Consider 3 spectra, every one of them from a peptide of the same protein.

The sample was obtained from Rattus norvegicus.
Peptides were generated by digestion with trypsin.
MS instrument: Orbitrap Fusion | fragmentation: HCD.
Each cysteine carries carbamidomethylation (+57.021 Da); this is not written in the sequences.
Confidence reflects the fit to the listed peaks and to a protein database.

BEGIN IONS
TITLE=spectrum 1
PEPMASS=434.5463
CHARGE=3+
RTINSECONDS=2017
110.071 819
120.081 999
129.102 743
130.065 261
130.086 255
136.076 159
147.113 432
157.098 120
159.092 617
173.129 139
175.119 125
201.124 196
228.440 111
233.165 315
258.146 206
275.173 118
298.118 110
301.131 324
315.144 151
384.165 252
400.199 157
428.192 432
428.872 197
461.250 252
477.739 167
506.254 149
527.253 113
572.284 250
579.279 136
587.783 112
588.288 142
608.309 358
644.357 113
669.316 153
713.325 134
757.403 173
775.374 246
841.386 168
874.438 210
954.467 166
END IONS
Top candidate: (+26.02)-TYHVGEQWQK - 90%
Ions assigned: 147.113 is y1+; 275.173 is y2+; 461.250 is y3+; 775.374 is y6+; 874.438 is y7+; 506.254 is y8++; 587.783 is y9++; 428.192 is b3+; 527.253 is b4+; 713.325 is b6+; 841.386 is b7+; 129.102 is y1-H2O+; 130.086 is y1-NH3+; 258.146 is y2-NH3+; 572.284 is y4-NH3+; 579.279 is y9-NH3++; 400.199 is a3+; 428.872 is p-NH3+++; 157.098 is internal VG; 301.131 is internal YH; 315.144 is internal QW; 110.071 is imm H; 136.076 is imm Y; 159.092 is imm W; 588.288 is y9++ 13C

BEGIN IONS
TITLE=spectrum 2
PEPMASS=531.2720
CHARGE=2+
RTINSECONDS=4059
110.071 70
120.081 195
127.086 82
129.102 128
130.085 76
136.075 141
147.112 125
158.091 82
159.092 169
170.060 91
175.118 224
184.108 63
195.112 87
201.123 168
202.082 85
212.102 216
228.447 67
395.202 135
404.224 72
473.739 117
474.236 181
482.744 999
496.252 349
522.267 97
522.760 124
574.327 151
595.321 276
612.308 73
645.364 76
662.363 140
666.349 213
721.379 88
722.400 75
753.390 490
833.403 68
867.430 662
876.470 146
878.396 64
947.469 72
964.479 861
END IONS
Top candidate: PPNSAVTGYR - 99%
Ions assigned: 175.118 is y1+; 395.202 is y3+; 496.252 is y4+; 595.321 is y5+; 666.349 is y6+; 753.390 is y7+; 867.430 is y8+; 964.479 is y9+; 482.744 is y9++; 195.112 is b2+; 158.091 is y1-NH3+; 473.739 is y9-H2O++; 474.236 is y9-NH3++; 522.267 is p-H2O++; 522.760 is p-NH3++; 184.108 is internal PN-CO; 201.123 is internal VT; 202.082 is internal NS; 212.102 is internal PN; 136.075 is imm Y

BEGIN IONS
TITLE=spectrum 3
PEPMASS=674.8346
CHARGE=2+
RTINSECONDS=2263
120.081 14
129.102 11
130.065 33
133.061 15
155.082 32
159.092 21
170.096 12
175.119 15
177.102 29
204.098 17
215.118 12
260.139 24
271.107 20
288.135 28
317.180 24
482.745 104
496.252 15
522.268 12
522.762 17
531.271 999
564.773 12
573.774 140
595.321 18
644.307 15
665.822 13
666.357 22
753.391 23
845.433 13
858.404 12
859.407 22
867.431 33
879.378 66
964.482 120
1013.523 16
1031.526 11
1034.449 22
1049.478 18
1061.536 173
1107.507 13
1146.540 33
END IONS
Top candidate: WTPPNSAVTGYR - 99%
Ions assigned: 175.119 is y1+; 496.252 is y4+; 595.321 is y5+; 666.357 is y6+; 753.391 is y7+; 867.431 is y8+; 964.482 is y9+; 482.745 is y9++; 1061.536 is y10+; 531.271 is y10++; 288.135 is b2+; 522.268 is y10-H2O++; 522.762 is y10-NH3++; 260.139 is a2+; 159.092 is imm W

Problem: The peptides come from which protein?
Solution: Fibronectin (Fn1, P04937).